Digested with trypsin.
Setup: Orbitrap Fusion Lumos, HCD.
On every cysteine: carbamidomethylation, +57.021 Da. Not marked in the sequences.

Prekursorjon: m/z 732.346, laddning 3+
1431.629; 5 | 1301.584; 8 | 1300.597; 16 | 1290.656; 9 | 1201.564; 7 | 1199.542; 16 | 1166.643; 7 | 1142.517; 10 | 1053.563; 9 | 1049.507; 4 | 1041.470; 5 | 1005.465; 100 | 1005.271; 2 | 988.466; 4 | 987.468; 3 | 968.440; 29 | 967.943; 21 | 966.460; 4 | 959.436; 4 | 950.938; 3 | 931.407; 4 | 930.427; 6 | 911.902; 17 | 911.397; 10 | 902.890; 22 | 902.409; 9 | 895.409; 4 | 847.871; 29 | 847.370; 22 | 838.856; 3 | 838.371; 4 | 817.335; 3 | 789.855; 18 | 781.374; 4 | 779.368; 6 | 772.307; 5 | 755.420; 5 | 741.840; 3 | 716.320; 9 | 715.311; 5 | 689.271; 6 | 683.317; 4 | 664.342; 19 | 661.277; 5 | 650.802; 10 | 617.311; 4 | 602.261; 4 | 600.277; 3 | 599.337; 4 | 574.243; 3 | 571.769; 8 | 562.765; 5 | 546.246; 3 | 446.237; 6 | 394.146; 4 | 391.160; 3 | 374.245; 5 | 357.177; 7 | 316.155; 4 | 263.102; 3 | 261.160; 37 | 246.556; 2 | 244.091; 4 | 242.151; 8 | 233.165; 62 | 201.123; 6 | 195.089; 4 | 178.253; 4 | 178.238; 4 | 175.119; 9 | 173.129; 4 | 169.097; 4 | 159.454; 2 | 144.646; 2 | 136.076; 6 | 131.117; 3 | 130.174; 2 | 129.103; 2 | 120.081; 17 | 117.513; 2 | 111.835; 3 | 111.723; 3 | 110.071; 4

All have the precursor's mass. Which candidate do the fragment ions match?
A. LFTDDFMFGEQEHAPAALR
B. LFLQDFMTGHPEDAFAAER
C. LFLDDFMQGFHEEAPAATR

The answer is B.

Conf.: 99%
Marked peaks: y9 (1005.47), a2 (233.17), b2 (261.16), y17++ iso1 (968.44), y15++ iso1 (847.87), y16-NH3++ (902.89), y15++ (847.37), y17++ (967.94), y6 (664.34), y14++ (789.86), F immonium (120.08), y16++ iso1 (911.90), y11 (1199.54), y12 (1300.60), y12++ (650.80), y10 (1142.52), y16++ (911.40), b16-NH3++ (902.41), y13++ (716.32), y1 (175.12), internal LQ (242.15), y10++ (571.77), internal LQD (357.18), y4 (446.24), y7 (779.37), y13 (1431.63), b3 (374.25), y10-H2O++ (562.77), y18++ (1041.47), internal GH (195.09), H immonium (110.07), y15-H2O++ (838.37), y17-NH3++ (959.44), internal DFM (394.15), internal QD (244.09), y11++ (600.28), y15-NH3++ (838.86), internal QDF (391.16), internal DF (263.10)